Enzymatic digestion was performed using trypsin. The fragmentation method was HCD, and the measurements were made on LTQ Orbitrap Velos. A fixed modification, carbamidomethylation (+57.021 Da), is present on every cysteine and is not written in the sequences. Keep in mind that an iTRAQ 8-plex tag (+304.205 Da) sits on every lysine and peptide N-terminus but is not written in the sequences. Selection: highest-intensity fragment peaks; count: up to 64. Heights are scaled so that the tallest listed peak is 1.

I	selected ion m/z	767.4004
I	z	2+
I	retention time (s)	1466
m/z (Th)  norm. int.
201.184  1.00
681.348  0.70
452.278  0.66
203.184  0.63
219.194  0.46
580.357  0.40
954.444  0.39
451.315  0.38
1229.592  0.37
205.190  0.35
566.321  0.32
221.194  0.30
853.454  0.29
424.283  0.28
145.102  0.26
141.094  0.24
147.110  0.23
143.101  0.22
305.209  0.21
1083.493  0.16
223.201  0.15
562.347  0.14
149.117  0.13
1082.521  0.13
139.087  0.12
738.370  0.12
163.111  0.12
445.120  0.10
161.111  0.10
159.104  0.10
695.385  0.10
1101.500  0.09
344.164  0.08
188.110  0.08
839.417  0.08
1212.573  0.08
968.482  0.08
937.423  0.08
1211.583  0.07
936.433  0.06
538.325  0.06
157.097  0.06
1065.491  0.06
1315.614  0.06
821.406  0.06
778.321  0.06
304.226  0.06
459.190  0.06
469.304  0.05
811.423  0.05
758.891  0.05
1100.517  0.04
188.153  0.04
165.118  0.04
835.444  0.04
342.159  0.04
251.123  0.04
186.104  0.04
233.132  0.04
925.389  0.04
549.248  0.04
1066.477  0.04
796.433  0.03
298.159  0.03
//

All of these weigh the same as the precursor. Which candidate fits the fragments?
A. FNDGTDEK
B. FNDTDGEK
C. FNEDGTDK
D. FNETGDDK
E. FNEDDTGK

FNDGTDEK (A).

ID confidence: 99%
Fragment annotation:
mz,ion
305.209,intact tag
424.283,a(1)
451.315,y(1)
452.278,b(1)
538.325,a(2)
562.347,y(2)-H2O
566.321,b(2)
580.357,y(2)
681.348,b(3)
695.385,y(3)
738.370,b(4)
758.891,precursor-NH3(2+)
796.433,y(4)
811.423,a(5)
821.406,b(5)-H2O
835.444,y(5)-H2O
839.417,b(5)
853.454,y(5)
936.433,b(6)-H2O
937.423,b(6)-NH3
954.444,b(6)
968.482,y(6)
1082.521,y(7)
1083.493,b(7)